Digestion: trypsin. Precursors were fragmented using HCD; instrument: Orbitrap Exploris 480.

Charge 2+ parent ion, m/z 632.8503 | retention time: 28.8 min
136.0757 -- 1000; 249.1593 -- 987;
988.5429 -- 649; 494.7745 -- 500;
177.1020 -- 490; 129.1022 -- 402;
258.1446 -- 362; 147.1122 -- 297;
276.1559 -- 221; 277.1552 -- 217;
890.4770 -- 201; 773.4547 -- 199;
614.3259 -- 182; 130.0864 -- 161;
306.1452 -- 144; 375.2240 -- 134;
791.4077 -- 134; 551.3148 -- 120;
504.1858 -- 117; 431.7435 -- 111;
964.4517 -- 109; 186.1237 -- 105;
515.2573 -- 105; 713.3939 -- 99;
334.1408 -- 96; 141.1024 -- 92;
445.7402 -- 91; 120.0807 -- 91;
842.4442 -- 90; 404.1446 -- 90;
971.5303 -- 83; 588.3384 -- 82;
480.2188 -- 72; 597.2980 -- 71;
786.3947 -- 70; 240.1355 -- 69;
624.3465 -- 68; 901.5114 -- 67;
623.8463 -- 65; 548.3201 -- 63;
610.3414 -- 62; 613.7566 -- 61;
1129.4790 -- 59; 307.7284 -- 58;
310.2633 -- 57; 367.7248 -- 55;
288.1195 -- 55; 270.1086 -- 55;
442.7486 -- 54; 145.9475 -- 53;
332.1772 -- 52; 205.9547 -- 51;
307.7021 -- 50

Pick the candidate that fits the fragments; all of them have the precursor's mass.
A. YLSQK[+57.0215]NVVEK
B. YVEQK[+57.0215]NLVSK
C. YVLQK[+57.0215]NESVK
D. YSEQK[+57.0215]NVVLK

Candidate A.

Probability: 90%
Peak annotations:
129.10,y1-H2O
130.09,y1-NH3
136.08,imm Y
147.11,y1
249.16,a2
258.14,y2-H2O
276.16,y2
277.16,b2
375.22,y3
442.75,y7-NH3²⁺
445.74,b7²⁺
494.77,y8²⁺
515.26,int SQK[+57.0215]N
551.31,y9²⁺
588.34,y5
623.85,precursor-H2O²⁺
624.35,precursor-H2O²⁺ iso1
773.45,y6
791.41,b6
890.48,b7
901.51,y7
971.53,b8-H2O
988.54,y8